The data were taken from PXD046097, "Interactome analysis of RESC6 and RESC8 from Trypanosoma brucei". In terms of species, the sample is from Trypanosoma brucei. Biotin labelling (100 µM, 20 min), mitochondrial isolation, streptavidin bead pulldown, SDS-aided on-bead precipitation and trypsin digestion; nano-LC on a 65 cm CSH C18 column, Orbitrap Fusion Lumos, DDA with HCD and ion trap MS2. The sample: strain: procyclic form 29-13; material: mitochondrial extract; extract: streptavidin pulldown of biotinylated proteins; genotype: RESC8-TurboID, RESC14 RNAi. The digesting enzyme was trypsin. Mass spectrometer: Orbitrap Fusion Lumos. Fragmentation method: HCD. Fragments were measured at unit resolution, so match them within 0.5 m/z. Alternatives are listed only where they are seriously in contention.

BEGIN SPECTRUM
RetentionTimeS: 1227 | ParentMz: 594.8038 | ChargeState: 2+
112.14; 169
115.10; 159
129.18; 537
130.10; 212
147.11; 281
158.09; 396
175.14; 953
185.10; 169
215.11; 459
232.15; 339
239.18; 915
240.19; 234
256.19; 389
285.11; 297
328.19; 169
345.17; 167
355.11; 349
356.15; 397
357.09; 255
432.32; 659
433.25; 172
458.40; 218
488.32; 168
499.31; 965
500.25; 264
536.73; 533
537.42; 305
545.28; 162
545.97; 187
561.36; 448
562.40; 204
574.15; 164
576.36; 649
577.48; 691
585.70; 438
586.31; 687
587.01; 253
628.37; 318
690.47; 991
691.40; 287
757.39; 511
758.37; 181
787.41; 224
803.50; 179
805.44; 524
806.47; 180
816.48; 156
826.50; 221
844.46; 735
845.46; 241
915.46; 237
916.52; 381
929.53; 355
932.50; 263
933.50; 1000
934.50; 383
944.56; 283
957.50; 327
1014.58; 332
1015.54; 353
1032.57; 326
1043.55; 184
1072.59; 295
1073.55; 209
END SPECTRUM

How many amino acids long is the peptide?
Residue count: 10.

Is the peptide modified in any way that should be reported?
No modification to report.

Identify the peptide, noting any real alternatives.
VRQDEESIGR [very strong]

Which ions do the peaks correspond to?
175.14  y1 +R
232.15  y2 +G
345.17  y3 +I
432.32  y4 +S
561.36  y5 +E
690.47  y6 +E
805.44  y7 +D
933.50  y8 +Q
545.28  y9++ +R
256.19  b2 +VR
499.31  b4 +QD
628.37  b5 +E
757.39  b6 +E
844.46  b7 +S
957.50  b8 +I
1014.58  b9 +G
328.19  y3-NH3
787.41  y7-H2O
915.46  y8-H2O
458.40  y8-H2O++
1072.59  y9-NH3
239.18  b2-NH3
826.50  b7-H2O
816.48  a7
585.70  precursor-H2O++
433.25  y4 13C
500.25  b4 13C
562.40  y5 13C
691.40  y6 13C
758.37  b6 13C
806.47  y7 13C
845.46  b7 13C
934.50  y8 13C
1073.55  y9-NH3 13C

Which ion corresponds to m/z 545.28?
m/z 545.28 is labelled y9++, which refers to the last 9 residues (RQDEESIGR), charge 2+.

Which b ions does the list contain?
b2, b4, b5, b6, b7, b8 and b9.

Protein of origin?
Uncharacterized protein (Tb07.28B13.90, Q57WI9), residues 293 to 302.

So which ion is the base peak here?
m/z 933.50 corresponds to y8, i.e. the last 8 residues (QDEESIGR), charge 1+.